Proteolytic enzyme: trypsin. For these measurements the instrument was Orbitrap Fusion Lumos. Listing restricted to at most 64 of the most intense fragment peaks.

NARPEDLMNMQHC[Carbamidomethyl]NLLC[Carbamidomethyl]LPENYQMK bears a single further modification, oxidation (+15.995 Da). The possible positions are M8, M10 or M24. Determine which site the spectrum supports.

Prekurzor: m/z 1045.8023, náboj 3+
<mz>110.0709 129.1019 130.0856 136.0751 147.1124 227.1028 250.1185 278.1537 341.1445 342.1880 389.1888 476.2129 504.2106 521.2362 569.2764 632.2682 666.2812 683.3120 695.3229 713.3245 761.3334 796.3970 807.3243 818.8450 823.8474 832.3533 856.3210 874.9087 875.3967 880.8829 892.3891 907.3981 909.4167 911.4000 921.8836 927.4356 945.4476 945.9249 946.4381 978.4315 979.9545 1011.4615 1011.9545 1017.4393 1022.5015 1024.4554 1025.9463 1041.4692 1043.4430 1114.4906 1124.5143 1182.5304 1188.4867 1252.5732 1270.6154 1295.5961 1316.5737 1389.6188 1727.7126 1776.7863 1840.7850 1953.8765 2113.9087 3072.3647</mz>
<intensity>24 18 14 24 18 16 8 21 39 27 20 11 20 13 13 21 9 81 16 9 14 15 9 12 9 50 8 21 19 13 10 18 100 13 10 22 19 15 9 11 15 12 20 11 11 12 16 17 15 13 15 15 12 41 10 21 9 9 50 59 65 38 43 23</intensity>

Compatible with b9^2 at 521.2362, b8 at 927.4356 and b9 at 1041.4692: M10. Not compatible: M8. Compatible with b14 at 1727.7126, b15 at 1840.7850 and b17 at 2113.9087: M10. Not compatible: M24. The site of modification is M10; the peptide is NARPEDLMNM[Oxidation]QHC[Carbamidomethyl]NLLC[Carbamidomethyl]LPENYQMK.

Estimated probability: 90%
Next best: NARPEDLMNM[Oxidation]QHC[Carbamidomethyl]NLLC[Carbamidomethyl]LPNEYQMK (confidence 10%)
Peak assignments, assuming the first: y1 147.1124, y2 278.1537, y4 569.2764, y7 909.4167, y8 1022.5015, y9 1182.5304, b3 342.1880, b6 683.3120, b7 796.3970, b8 927.4356, b9 1041.4692, b9^2 521.2362, b11 1316.5737, b14 1727.7126, b15 1840.7850, b16 1953.8765, b17 2113.9087, y1-H2O 129.1019, y1-NH3 130.0856, y3-NH3 389.1888, y7-NH3 892.3891, b6-NH3 666.2812, b9-NH3 1024.4554, b10-CH4SO 1124.5143, b11-CH4SO 1252.5732, b15-CH4SO 1776.7863, internal-PE 227.1028, internal-PEN 341.1445, internal-PENY 504.2106, internal-PENYQ 632.2682, imm H 110.0709, imm Y 136.0751